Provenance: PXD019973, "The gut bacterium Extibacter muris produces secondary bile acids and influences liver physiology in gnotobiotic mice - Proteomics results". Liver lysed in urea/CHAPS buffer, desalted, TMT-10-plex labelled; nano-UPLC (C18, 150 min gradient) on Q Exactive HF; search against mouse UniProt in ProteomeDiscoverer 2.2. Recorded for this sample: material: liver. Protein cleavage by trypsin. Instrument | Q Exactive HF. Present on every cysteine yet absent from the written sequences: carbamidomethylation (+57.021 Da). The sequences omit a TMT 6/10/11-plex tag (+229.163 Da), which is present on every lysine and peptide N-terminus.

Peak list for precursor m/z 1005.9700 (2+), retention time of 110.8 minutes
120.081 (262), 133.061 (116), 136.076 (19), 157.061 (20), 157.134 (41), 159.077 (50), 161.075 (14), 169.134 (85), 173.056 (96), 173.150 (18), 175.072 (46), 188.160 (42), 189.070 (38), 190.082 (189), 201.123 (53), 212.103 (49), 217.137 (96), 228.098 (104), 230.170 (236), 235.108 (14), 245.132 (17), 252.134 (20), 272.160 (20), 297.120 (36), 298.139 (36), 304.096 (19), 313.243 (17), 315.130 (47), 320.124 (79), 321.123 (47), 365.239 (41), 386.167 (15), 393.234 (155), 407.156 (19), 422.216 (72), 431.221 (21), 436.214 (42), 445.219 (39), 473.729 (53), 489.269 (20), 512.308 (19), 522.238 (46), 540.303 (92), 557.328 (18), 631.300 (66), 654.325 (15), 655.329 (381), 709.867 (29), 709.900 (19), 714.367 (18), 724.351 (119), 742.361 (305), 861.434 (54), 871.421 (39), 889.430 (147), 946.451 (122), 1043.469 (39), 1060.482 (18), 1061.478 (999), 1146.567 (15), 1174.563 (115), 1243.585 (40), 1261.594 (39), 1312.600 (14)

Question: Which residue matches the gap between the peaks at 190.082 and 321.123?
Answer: Gap 131.041: methionine (M), residue mass 131.040.

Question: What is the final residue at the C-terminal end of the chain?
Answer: N, that is, asparagine.

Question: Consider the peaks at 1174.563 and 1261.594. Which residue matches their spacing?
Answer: The step is 87.031; serine (S) has residue mass 87.032 and matches it.

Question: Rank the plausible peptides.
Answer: YFDSFGDLSSASAIMGN
Reliability: near certain

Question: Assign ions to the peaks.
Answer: 120.081 [immonium F], 133.061 [y1], 136.076 [immonium Y], 157.061 [SS-H2O internal], 159.077 [SA internal], 161.075 [MG-CO internal], 173.056 [y2-NH3], 175.072 [SS internal], 189.070 [MG internal], 190.082 [y2], 201.123 [LS internal], 217.137 [IM-CO internal], 230.170 [cleaved tag], 235.108 [SF internal], 245.132 [IM internal], 272.160 [SAI internal], 304.096 [y3-NH3], 320.124 [FGD internal], 321.123 [y3], 365.239 [a1], 393.234 [b1], 407.156 [DSFG internal], 512.308 [a2], 540.303 [b2], 655.329 [b3], 714.367 [a4], 724.351 [b4-H2O], 742.361 [b4], 861.434 [a5], 871.421 [b5-H2O], 889.430 [b5], 946.451 [b6], 1043.469 [b7-H2O], 1061.478 [b7], 1146.567 [a8], 1174.563 [b8], 1243.585 [b9-H2O], 1261.594 [b9]

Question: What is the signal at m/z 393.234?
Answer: The signal at m/z 393.234 corresponds to b1, namely the first residue (Y), charge 1+.

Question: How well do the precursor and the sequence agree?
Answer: Error in ppm: +0.5 (calculated m/z 1005.9695).

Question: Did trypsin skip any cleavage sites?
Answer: None.

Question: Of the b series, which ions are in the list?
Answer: b1, b2, b3, b4, b5, b6, b7, b8 and b9.